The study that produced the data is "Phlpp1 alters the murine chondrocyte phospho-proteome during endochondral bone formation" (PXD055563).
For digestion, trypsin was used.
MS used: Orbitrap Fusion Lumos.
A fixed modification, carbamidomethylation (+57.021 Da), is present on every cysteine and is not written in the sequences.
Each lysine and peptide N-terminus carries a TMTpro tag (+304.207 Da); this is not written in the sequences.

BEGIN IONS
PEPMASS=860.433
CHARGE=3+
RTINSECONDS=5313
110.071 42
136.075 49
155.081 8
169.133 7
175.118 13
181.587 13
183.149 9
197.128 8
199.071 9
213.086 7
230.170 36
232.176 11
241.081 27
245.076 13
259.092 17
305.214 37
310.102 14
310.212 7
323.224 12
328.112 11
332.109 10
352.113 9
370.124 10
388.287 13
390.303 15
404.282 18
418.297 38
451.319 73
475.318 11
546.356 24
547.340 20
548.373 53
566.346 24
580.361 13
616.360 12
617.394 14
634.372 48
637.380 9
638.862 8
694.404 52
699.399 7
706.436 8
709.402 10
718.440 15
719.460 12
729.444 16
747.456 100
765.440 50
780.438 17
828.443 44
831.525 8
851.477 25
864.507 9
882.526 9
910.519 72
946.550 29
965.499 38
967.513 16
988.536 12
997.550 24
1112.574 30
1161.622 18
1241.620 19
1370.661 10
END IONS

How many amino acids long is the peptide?
A total of 18 residues.

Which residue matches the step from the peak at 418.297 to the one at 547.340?
Difference 129.043, in line with glutamate (E) (residue mass 129.043).

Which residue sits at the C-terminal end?
That is lysine (K).

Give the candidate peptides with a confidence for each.
1) LESLYSDEEEESVAGADK [near certain]

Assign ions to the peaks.
b4 747.46 | y1 451.32 | b5 910.52 | y4 694.40 | y5 765.44 | immonium Y 136.08 | b3 634.37 | b1 418.30 | cleaved tag 305.21 | b7 1112.57 | int EE-H2O 241.08 | b6 997.55 | y2 566.35 | b2 547.34 | b8 1241.62 | int EE 259.09 | b4-H2O 729.44 | a1 390.30 | int DE 245.08 | b3-H2O 616.36 | a4 719.46 | int SDE 332.11 | b9 1370.66 | y6 864.51 | a5 882.53 | y3 637.38
Probable second peptide in the scan: LQATLDM[Oxidation]QSGIIHAAEEK, charge 3, m/z 860.47; its peaks: b2 546.36 | y2 580.36 | b3 617.39 | y3 709.40 | b4 718.44 | y4 780.44 | b5 831.53 | y5 851.48 | b6 946.55 | y6 988.54